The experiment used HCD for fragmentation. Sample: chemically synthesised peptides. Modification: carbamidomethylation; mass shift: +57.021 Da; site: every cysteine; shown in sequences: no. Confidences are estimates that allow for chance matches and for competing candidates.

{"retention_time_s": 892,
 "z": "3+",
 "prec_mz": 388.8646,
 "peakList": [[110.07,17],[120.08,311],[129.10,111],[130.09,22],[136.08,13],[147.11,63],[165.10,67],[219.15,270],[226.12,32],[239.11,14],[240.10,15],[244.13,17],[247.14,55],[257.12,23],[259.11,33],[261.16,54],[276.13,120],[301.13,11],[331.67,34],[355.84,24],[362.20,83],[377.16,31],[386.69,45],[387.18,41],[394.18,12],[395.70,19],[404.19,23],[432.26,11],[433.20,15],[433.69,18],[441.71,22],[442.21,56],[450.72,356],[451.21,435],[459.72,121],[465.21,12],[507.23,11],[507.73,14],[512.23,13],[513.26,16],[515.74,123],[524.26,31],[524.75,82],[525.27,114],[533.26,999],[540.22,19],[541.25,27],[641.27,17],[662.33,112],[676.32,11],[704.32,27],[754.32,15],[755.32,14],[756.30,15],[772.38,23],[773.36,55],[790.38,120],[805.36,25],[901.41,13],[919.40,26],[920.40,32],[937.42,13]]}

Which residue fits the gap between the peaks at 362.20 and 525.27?
Here the gap is 163.07, a match for tyrosine (Y) with its residue mass of 163.06.

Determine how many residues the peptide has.
The peptide is 9 residues long.

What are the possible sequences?
- VFQQHYTNK: confident, 99%

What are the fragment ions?
110.07: imm(H)
120.08: imm(F)
129.10: y1-18
130.09: y1-17
136.08: imm(Y)
147.11: y1
219.15: a2
244.13: y2-17
247.14: b2
257.12: QQ internal
261.16: y2
276.13: FQ internal
301.13: HY internal
331.67: y5^2
355.84: y8^3
362.20: y3
386.69: y6-18^2
387.18: y6-17^2
394.18: QQH internal
395.70: y6^2
404.19: FQQ internal
450.72: y7-18^2
451.21: y7-17^2
459.72: y7^2
524.26: y8-18^2
524.75: y8-17^2
525.27: y4
533.26: y8^2
541.25: FQQH internal
662.33: y5
772.38: y6-18
773.36: y6-17
790.38: y6
901.41: y7-17